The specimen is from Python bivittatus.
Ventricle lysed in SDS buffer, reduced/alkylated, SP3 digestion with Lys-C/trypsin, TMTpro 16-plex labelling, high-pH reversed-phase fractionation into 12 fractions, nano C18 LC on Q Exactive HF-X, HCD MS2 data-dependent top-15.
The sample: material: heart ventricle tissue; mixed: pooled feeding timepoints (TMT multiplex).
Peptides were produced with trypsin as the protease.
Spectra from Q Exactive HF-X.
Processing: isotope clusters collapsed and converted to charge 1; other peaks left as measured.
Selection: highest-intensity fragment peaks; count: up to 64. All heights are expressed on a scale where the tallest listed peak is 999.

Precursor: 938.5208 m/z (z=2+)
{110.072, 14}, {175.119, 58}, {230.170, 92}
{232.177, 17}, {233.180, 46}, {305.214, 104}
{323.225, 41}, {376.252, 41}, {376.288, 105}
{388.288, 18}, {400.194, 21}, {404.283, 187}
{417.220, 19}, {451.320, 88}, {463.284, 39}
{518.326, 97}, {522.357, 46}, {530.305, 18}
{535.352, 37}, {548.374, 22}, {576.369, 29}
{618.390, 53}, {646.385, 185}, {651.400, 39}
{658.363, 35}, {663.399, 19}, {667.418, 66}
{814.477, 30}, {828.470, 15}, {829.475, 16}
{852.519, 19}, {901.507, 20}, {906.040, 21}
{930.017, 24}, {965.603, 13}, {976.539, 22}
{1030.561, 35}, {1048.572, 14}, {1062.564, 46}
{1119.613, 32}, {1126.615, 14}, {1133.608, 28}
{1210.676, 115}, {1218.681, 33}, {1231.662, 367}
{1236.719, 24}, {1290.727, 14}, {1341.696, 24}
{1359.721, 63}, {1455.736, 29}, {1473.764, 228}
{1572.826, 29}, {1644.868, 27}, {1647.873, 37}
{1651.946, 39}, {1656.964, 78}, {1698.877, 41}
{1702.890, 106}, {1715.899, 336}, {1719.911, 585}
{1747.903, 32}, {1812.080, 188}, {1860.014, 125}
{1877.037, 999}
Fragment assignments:
y1: 175.119
y4: 417.220
y5: 530.305
y6: 658.363
y8: 828.470
y10: 1062.564
y11: 1133.608
b1: 404.283
b2: 518.326
b3: 646.385
b5: 814.477
b6: 901.507
b7: 1048.572
b8: 1119.613
b9: 1218.681
y4-NH3: 400.194
y13-NH3: 1341.696
y14-NH3: 1455.736
b7-H2O: 1030.561
a1: 376.288
a3: 618.390
precursor-NH3^2: 930.017
whole tag: 305.214
Proposed peptide: [+304.2071]-VNQPASFAVQLNGAR
Probability: 0.99
PTMs: a TMTpro tag on the N-terminus; Molecular formula: C76[13C]7H135N23[15N]2O24; Precursor error: -0.9 ppm; Intensity explained: 22%; Cleavages seen: 12 of 14; Order not shown by the fragments: N12-A14